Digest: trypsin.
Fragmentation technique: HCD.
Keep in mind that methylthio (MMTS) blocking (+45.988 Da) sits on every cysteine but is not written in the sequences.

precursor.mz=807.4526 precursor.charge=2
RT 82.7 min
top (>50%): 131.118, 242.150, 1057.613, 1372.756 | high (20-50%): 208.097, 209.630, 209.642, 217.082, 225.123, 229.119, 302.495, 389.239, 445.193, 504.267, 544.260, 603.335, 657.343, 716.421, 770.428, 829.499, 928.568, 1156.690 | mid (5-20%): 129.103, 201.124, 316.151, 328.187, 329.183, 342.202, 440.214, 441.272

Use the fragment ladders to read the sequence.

In neutral form, the 2+ precursor at m/z 807.4526 has a mass of 1612.891 Da.

The y series goes from the C-terminus, and its starting value is water plus a proton (19.018):
y(n) 389.239: +370.221 = an unassigned stretch
y(n) 504.267: +115.028 = D
y(n) 603.335: +99.068 = V
y(n) 716.421: +113.086 = L/I
y(n) 829.499: +113.078 = L/I
y(n) 928.568: +99.069 = V
y(n) 1057.613: +129.045 = E
y(n) 1156.690: +99.077 = V
y(n) 1372.756: +216.066 = a gap consistent with D + T, or E + S
From the last y ion up to MH+: 241.14 = a gap consistent with L/I + Q

b ions in order from the N-terminus, measured from a proton (1.007):
b2 242.150: +241.143 = a gap consistent with L/I + Q
b3 329.183: +87.033 = S

b 329.183 plus y 1156.690 differs from the neutral mass plus two protons by 129.03 = E

So far the sequence reads [241.143]SEVEVLLVD[370.221], with masses in place of the unread parts. Read L as L or I.

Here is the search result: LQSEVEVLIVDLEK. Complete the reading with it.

- LQ: calculated 241.143, observed 241.143
- LEK: calculated 370.222, observed 370.221
Whole peptide: calculated 1612.892 Da, measured 1612.891.

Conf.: 0.99
Identified fragments:
m/z 129.103: y1-H2O
m/z 201.124: internal-EV-CO
m/z 217.082: internal-SE
m/z 225.123: b2-NH3
m/z 229.119: internal-EV
m/z 242.150: b2
m/z 316.151: internal-SEV
m/z 328.187: internal-VEV
m/z 329.183: b3
m/z 342.202: internal-EVL
m/z 389.239: y3
m/z 440.214: b4-H2O
m/z 441.272: internal-VEVL
m/z 445.193: internal-SEVE
m/z 504.267: y4
m/z 603.335: y5
m/z 716.421: y6
m/z 829.499: y7
m/z 928.568: y8
m/z 1057.613: y9
m/z 1156.690: y10
m/z 1372.756: y12